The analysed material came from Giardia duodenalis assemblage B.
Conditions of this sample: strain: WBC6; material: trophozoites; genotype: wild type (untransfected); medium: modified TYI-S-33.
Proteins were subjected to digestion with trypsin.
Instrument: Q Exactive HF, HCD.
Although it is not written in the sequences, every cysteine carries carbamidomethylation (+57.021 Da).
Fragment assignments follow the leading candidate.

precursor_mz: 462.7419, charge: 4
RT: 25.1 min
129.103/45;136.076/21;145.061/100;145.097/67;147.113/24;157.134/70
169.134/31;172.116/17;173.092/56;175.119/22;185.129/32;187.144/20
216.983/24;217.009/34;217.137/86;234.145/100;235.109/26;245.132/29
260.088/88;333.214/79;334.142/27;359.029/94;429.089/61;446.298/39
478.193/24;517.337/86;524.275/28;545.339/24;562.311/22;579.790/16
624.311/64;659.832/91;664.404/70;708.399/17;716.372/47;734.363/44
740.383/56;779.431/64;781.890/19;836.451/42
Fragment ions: y1 (175.119), y4 (562.311), y6 (734.363), y9++ (524.275), y11++ (624.311), y12++ (659.832), y13++ (716.372), y14++ (781.890), b2 (173.092), y10-H2O++ (579.790), a2 (145.097)
Leading candidate: TAIMIAAEANKGDVCKR, near certain
Modified residues: only the fixed ones
Theoretical neutral mass: 1846.9393 Da
Precursor error: -0.5 ppm
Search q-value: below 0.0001
Source protein: Axoneme-associated protein GASP-180 (QR46_0643, A0A132NZ22)
Position in protein: 71-87
Precursor neutral mass: 1846.938 Da
Residues whose order the peaks leave open: T1-A2, A7-E8, A9-K11, G12-D13, V14-K16
Likely also present: SGDFAIVSK (2+), giving b2 (145.061), y1 (147.113), y2 (234.145), b3 (260.088), y3 (333.214), y4 (446.298), b5 (478.193), y5 (517.337), y6 (664.404), y7 (779.431), y8 (836.451)